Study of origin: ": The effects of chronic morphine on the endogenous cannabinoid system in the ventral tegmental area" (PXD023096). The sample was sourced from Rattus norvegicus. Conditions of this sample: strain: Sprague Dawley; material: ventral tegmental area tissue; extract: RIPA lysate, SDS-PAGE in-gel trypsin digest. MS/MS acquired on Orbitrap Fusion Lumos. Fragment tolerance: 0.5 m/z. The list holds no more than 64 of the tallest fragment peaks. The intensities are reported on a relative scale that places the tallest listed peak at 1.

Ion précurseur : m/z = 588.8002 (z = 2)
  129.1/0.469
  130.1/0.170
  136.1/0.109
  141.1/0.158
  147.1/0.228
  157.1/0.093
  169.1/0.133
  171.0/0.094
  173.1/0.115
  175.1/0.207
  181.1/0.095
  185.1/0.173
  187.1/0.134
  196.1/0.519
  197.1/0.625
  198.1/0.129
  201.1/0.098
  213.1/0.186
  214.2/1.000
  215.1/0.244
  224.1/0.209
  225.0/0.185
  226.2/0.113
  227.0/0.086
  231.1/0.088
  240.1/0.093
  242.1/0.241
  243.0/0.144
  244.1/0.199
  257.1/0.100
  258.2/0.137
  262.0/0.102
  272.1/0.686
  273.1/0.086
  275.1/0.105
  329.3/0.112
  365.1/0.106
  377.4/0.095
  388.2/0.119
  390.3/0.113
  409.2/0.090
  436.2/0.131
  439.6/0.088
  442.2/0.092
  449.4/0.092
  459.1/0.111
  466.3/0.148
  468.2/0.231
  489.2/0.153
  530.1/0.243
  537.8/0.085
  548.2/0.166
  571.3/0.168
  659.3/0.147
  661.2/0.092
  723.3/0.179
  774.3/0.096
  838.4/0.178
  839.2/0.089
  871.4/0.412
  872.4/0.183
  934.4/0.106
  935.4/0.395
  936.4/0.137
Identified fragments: y1 147.1 | y2 275.1 | y3 388.2 | y4 489.2 | y6 723.3 | y7 838.4 | y8 935.4 | y8++ 468.2 | b2 242.1 | y1-H2O 129.1 | y2-NH3 258.2 | b2-H2O 224.1 | b4-H2O 436.2 | a2 214.2 | y8 13C 936.4
Peptide call: QLPDSM[Oxidation]TIQK
How sure: 0.99
Monoisotopic mass: 1175.5856 Da
Mass error: +0.2 ppm
Cleavages seen: 7 of 9
Protein: Tubulin-specific chaperone E (Tbce, Q5FVQ9)
Species: Rattus norvegicus
Order not shown by the fragments: Q1-L2, S5-M6